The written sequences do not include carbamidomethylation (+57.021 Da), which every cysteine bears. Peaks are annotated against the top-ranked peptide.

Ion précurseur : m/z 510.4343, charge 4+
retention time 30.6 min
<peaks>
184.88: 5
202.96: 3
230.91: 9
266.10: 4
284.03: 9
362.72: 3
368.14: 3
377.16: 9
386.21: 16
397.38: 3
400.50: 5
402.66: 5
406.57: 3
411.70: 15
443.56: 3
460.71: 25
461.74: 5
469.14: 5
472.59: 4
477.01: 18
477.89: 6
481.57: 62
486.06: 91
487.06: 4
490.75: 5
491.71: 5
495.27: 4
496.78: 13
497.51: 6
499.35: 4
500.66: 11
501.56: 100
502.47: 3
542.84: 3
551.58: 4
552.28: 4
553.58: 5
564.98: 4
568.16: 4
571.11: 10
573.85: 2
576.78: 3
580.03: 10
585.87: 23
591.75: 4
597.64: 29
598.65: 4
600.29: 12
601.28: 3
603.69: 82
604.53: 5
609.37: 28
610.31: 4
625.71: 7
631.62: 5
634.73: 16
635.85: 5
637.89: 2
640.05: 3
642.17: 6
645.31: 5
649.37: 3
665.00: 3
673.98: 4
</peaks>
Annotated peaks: {"284.03": "y2", "642.17": "y5", "386.21": "y6^2+", "609.37": "y10^2+", "603.69": "y15^3+", "230.91": "b2", "411.70": "b7^2+", "634.73": "b11^2+", "600.29": "y10-18^2+", "202.96": "a2", "585.87": "b11-98^2+ or b15^3+", "486.06": "parent-98^4+"}
Best hit: DDS(ph)HSAEDSEDEKDDHK
Confidence in the match: 50%
Not ruled out: DDSHS(ph)AEDSEDEKDDHK (confidence 45%); DDSHSAEDS(ph)EDEKDDHK (confidence 5%)
Same sequence; the site is what is uncertain.

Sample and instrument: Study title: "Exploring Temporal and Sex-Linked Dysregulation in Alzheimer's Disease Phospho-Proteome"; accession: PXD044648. The specimen is from Mus musculus. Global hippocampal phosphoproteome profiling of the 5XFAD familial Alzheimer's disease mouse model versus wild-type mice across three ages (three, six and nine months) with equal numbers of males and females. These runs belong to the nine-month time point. Sample conditions: material: hippocampus; time: 9 months of age; extract: TiO2-enriched phosphopeptides. enzyme=trypsin. Which instrument and fragmentation? LTQ Orbitrap Elite and CID. Fragments were measured at unit resolution, so match them within 0.5 m/z.